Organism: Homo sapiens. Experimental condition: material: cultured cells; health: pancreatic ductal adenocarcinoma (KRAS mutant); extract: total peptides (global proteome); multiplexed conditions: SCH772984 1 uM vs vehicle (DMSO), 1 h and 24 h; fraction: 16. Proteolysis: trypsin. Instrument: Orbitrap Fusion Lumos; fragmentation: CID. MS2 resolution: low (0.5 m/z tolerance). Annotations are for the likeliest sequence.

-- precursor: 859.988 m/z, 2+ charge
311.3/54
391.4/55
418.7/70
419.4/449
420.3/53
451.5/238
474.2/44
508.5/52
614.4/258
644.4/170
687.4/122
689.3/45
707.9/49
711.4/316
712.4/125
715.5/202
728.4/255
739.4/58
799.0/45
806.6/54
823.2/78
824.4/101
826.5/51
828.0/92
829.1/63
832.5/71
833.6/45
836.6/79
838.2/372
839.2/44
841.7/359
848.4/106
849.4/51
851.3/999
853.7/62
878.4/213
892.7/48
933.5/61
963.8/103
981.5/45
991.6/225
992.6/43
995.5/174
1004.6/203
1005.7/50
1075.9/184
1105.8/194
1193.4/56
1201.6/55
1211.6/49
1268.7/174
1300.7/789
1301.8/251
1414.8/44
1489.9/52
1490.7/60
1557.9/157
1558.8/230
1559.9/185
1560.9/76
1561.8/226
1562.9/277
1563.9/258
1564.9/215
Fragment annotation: 451.5 y1 +K[TMTpro]; 614.4 y2 +Y; 728.4 y3 +N; 841.7 y4 +L; 1004.6 y5 +Y; 1075.9 y6 +A; 1300.7 y8 +PQ; 419.4 b1 +[TMTpro]-N; 644.4 b3 +PQ; 715.5 b4 +A; 878.4 b5 +Y; 991.6 b6 +L; 1105.8 b7 +N; 1268.7 b8 +Y; 711.4 y3-NH3; 824.4 y4-NH3; 391.4 a1; 687.4 a4; 851.3 precursor-H2O²⁺; 420.3 b1 13C; 712.4 y3-NH3 13C; 992.6 b6 13C; 1005.7 y5 13C; 1301.8 y8 13C
Possible peptides:
  [TMTpro]-NPQAYLNYK[TMTpro] - 0.99
Calculated mass: 1717.9649 Da
Share of listed intensity explained: 60%
From protein: General transcription factor 3C polypeptide 1 (GTF3C1, Q12789)
Protein's organism: Homo sapiens
Neutral mass: 1717.961 Da
Residues whose order the peaks leave open: P2-Q3